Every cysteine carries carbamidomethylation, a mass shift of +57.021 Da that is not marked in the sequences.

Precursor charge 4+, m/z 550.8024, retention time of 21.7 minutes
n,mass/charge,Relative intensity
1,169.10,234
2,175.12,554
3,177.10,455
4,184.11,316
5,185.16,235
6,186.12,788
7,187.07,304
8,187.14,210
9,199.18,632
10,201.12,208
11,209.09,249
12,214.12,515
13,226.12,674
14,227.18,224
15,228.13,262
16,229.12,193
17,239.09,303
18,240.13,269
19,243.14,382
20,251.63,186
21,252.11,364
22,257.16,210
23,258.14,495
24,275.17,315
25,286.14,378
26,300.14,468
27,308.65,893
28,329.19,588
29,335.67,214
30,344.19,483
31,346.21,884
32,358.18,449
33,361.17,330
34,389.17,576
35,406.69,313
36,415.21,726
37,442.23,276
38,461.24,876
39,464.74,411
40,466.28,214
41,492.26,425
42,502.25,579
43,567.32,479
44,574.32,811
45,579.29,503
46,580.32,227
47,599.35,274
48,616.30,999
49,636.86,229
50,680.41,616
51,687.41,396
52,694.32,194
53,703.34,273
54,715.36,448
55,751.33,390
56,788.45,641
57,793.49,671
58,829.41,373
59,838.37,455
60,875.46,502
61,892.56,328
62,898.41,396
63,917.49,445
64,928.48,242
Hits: {"GGHHLNVNVLNKETLLDAQK": 0.99}
Modified residues: none; Formula: C95H158N30O30; Calculated mass: 2199.1760 Da; Explained intensity: 59%; Bonds covered: 15 of 19; From protein: Formate acetyltransferase (pflB, C7G8N9); Residues: 705-724; Organism: Roseburia intestinalis
Matched peaks:
  186.12 internal NV-CO
  187.07 internal DA
  199.18 internal LL-CO
  201.12 internal LD-CO
  214.12 internal NV
  227.18 internal LL
  228.13 internal LN
  229.12 internal LD
  243.14 internal NK
  251.63 b5²⁺
  252.11 b3
  257.16 y2-H2O
  258.14 y2-NH3
  275.17 y2
  300.14 b6-NH3²⁺
  308.65 b6²⁺
  346.21 y3
  358.18 b7²⁺
  361.17 a4
  389.17 b4
  406.69 b8-NH3²⁺
  415.21 b8²⁺
  461.24 y4
  464.74 b9²⁺
  502.25 b5
  574.32 y5
  580.32 y10²⁺
  616.30 b6
  636.86 y11²⁺
  687.41 y6
  715.36 b7
  788.45 y7
  829.41 b8
  917.49 y8
  928.48 b9

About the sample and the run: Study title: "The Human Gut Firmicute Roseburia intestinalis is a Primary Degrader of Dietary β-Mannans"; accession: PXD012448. Sample origin: Roseburia intestinalis L1-82. Experimental condition: strain: L1-82; genome: PRJNA30005; medium: YCFA with 0.5% glucose; time: mid-exponential phase. The proteins had been digested by trypsin. Which instrument and fragmentation? Q Exactive and HCD.